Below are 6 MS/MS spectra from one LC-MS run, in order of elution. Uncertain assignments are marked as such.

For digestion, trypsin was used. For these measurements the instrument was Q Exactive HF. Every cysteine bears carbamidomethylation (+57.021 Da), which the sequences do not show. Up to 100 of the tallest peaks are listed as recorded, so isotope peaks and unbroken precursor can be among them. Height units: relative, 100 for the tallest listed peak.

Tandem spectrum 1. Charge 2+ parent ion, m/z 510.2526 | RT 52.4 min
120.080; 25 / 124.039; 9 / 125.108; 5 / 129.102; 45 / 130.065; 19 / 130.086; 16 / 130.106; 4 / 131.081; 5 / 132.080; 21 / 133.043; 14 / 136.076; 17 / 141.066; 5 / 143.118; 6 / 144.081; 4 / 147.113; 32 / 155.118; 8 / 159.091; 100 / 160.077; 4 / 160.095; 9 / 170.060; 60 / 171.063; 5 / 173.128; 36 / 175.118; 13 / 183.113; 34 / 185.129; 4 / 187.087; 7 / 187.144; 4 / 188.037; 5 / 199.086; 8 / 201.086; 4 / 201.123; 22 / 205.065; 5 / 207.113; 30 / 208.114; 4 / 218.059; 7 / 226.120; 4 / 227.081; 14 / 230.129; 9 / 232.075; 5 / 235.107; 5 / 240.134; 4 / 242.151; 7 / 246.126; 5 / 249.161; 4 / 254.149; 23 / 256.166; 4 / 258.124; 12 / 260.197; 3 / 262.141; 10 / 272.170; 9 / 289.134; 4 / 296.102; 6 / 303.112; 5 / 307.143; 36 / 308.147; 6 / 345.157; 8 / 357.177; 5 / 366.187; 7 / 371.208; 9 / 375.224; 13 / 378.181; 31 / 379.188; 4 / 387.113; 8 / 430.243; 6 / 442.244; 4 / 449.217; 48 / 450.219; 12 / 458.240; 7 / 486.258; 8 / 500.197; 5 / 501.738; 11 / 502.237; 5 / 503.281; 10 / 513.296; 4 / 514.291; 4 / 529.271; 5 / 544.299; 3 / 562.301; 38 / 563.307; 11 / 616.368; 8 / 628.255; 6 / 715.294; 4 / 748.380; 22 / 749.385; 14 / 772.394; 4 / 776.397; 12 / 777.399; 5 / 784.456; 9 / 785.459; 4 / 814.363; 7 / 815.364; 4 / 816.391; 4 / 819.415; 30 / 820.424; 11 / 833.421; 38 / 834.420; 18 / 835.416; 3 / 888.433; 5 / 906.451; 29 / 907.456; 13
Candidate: no peptide assigned

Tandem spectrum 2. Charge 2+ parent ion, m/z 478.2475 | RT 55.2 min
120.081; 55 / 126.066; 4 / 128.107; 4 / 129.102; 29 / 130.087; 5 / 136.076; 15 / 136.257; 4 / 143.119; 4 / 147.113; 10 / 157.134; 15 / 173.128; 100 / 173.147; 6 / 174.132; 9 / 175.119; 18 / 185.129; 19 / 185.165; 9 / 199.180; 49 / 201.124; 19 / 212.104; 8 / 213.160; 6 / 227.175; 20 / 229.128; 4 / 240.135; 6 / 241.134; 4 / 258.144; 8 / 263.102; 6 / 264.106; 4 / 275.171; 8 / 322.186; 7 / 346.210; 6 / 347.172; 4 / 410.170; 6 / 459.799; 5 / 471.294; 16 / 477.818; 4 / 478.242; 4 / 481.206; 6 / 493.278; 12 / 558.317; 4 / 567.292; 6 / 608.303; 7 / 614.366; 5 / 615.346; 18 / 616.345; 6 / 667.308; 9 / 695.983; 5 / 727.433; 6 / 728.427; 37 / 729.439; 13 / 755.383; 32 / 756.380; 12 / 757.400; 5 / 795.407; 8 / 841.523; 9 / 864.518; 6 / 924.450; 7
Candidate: TVFDFAQK - very likely, 95%
PTMs: none; Precursor error: -0.7 ppm; Explained intensity: 40%; Backbone bonds with an ion: 6 of 7; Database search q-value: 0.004; Stretches of unproven order: T1-V2
Fragment annotation: F immonium at 120.081 | y1-H2O at 129.102 | y1-NH3 at 130.087 | y1 at 147.113 | a2 at 173.128 | a2 isotope at 174.132 | b2 at 201.124 | y2-NH3 at 258.144 | y2 at 275.171 | y3 at 346.210 | int(FAQ) at 347.172 | int(FDF) at 410.170 | int(FDFA) at 481.206 | y4 at 493.278 | y5 at 608.303

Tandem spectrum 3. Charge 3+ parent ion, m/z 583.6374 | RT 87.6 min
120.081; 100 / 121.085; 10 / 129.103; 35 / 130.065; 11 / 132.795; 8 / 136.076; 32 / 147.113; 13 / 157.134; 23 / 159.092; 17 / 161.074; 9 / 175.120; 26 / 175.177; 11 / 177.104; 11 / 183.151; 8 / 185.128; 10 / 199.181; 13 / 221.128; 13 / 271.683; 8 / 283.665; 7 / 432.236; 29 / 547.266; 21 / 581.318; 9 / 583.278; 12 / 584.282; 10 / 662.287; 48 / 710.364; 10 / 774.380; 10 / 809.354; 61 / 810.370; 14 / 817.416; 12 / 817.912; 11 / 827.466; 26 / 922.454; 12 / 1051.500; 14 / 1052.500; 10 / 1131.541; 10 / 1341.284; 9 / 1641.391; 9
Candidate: LKLNTQEIFDDWAR - near certain, 98%
PTMs: none; Precursor error: +0.6 ppm; Explained intensity: 53%; Backbone bonds with an ion: 7 of 13; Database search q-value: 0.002; Stretches of unproven order: L1-Q6, W12-A13
Fragment annotation: F immonium at 120.081 | F immonium isotope at 121.085 | W immonium at 159.092 | y1 at 175.120 | y3 at 432.236 | y4 at 547.266 | y5 at 662.287 | y6 at 809.354 | b7 at 827.466 | y7 at 922.454 | y8 at 1051.500 | y8 isotope at 1052.500

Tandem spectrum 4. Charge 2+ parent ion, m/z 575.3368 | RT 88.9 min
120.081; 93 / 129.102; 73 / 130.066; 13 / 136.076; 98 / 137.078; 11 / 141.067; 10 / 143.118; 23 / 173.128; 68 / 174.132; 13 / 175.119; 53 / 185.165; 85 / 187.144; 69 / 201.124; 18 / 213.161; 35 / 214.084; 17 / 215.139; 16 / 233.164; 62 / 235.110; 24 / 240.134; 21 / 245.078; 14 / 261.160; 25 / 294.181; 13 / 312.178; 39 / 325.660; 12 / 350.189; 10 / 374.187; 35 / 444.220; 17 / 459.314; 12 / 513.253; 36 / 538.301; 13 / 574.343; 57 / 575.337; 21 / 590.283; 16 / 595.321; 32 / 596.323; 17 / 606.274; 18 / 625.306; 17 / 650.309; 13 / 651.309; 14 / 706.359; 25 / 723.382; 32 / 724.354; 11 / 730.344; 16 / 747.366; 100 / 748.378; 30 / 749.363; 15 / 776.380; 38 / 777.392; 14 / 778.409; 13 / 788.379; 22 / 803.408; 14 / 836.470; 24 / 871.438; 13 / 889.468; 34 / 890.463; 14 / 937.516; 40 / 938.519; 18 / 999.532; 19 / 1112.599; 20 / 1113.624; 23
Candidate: no peptide assigned

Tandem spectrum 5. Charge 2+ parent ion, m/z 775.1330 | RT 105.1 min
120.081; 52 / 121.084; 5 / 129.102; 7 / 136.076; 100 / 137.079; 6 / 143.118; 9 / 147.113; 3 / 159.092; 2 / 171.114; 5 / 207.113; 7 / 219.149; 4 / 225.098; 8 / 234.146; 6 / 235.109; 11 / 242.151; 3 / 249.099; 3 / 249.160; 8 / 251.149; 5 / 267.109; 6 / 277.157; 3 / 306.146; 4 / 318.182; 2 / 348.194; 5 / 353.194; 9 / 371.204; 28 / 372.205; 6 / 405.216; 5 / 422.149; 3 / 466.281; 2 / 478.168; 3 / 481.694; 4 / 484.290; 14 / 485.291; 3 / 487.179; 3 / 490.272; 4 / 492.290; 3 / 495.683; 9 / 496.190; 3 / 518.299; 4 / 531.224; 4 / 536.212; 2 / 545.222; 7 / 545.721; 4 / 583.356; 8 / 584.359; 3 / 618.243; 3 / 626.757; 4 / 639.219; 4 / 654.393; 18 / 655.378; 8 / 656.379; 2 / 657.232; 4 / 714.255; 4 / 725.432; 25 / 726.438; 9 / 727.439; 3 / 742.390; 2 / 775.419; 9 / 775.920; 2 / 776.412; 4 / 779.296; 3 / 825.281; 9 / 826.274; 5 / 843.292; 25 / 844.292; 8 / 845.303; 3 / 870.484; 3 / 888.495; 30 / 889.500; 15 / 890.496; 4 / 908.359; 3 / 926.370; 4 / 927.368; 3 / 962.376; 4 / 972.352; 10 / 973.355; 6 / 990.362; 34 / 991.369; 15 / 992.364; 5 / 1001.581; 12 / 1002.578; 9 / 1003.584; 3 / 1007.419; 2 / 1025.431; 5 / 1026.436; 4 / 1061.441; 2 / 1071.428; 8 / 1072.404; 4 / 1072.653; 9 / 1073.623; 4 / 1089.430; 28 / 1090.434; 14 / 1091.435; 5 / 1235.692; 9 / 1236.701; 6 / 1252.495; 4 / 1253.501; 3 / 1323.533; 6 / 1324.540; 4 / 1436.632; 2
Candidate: unknown

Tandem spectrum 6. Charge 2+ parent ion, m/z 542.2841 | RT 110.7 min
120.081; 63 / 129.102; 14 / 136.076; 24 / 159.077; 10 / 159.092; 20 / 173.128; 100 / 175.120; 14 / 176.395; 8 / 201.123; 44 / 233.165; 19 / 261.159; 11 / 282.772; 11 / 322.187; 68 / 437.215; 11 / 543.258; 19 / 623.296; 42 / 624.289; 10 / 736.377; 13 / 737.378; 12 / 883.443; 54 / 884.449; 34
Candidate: SIFIWDFR - near certain, 98%
PTMs: none; Precursor error: -1.2 ppm; Explained intensity: 84%; Backbone bonds with an ion: 6 of 7; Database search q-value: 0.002; Stretches of unproven order: S1-I2
Fragment annotation: F immonium at 120.081 | W immonium at 159.092 | a2 at 173.128 | y1 at 175.120 | b2 at 201.123 | int(IF-CO) at 233.165 | int(IF) at 261.159 | y2 at 322.187 | y3 at 437.215 | y4 at 623.296 | y5 at 736.377 | y5 isotope at 737.378 | y6 at 883.443 | y6 isotope at 884.449